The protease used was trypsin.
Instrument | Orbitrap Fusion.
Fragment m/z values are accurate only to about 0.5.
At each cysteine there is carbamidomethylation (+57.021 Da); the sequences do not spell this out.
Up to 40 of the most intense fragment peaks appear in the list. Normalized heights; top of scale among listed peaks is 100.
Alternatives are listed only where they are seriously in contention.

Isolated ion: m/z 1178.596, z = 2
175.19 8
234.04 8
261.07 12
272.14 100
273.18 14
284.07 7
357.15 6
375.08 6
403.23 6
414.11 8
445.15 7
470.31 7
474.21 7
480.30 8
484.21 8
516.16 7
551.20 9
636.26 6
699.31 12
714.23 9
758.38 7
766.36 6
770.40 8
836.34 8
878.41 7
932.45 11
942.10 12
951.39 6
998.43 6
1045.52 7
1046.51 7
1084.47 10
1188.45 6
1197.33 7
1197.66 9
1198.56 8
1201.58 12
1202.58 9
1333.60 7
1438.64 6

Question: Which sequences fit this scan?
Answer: MEIAATSVDQILSNLASQPDPR
ID confidence: very strong

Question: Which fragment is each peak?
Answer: 175.19 y1, 261.07 b2, 272.14 y2, 357.15 b3-NH3, 445.15 b4, 484.21 y4, 516.16 b5, 699.31 y6, 770.40 y7, 1046.51 b10, 1084.47 y10, 1197.66 y11, 1198.56 y11+i, 1438.64 y13